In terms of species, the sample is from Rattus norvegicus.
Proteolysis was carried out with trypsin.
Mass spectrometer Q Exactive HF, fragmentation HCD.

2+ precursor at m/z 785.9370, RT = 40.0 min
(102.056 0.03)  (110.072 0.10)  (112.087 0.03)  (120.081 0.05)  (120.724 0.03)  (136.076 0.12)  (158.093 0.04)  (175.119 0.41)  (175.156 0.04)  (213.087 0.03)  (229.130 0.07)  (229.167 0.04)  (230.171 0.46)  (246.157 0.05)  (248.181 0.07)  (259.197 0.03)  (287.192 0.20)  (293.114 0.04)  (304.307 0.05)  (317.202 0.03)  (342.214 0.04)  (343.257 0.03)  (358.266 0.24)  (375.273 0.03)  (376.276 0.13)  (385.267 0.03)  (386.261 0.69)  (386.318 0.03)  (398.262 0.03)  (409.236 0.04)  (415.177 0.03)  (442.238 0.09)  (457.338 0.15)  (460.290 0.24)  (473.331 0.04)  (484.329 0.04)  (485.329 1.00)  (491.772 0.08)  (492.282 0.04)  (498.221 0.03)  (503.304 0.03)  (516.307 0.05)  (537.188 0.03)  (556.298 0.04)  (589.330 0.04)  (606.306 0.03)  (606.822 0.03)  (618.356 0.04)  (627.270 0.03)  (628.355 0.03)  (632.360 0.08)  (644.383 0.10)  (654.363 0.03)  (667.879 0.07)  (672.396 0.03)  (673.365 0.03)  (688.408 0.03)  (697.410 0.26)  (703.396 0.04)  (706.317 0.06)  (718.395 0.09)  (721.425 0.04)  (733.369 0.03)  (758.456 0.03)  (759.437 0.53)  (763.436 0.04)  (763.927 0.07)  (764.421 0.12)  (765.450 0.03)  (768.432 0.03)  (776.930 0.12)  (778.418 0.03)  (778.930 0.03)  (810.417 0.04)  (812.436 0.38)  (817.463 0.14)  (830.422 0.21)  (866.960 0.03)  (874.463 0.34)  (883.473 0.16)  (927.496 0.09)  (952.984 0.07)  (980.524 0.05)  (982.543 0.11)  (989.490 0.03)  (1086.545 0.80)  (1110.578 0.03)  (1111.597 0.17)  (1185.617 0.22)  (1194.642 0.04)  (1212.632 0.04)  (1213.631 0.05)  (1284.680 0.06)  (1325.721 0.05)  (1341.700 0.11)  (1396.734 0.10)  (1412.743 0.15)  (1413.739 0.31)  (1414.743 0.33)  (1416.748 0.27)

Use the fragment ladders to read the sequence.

Given a precursor m/z of 785.9370 and a charge of 2+, the neutral mass equals 1569.859 Da.

With water plus a proton (19.018) as the starting point, the y ladder from the C-terminus reads:
y1 175.119: +156.101 = R
y2 246.157: +71.038 = A
y4 460.290: +214.133 = a gap (could be L/I + T, in either order)
y5 589.330: +129.040 = E
y7 759.437: +170.107 = a gap (could be A + V, or G + L/I, in either order)
y8 874.463: +115.026 = D
y9 989.490: +115.027 = D
y10 1086.545: +97.055 = P
y11 1185.617: +99.072 = V
y12 1284.680: +99.063 = V
MH+ exceeds the last y ion by 286.19, corresponding to G with the terminal +229.16

b ions: N-terminus first, starting mass one proton (1.007):
b1 287.192: +286.185 = G with the terminal +229.16
b2 386.261: +99.069 = V
b3 485.329: +99.068 = V
b5 697.410: +212.081 = a gap (could be D + P, in either order)
b6 812.436: +115.026 = D
b7 883.473: +71.037 = A
b8 982.543: +99.070 = V
b10 1212.632: +230.089 = a gap (could be E + T, or M + V, in either order)
b11 1325.721: +113.089 = L/I
Delta mass, final b ion to full peptide (MH+ minus water): 227.14 = a gap (could be A + R, or L/I + N, or Q + V, in either order)

From b 1212.632, y 460.290 and the neutral mass: 101.05 = T

matched_peptide = (+229.16)-GVVPDDAVETLAR; calculated_mass = 1569.857 Da. The ladders do not distinguish L from I.

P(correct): 0.99
Ions assigned: 102.056: imm E, 112.087: imm R-NH3, 158.093: y1-NH3, 175.119: y1, 213.087: internal PD, 229.130: y2-NH3, 230.171: intact tag, 246.157: y2, 259.197: a1, 287.192: b1, 342.214: y3-NH3, 358.266: a2, 386.261: b2, 457.338: a3, 460.290: y4, 485.329: b3, 498.221: internal PDDAV, 589.330: y5, 697.410: b5, 759.437: y7, 776.930: precursor-H2O^2+, 812.436: b6, 874.463: y8, 883.473: b7, 982.543: b8, 989.490: y9, 1086.545: y10, 1185.617: y11, 1212.632: b10, 1213.631: b10 isotope, 1284.680: y12, 1325.721: b11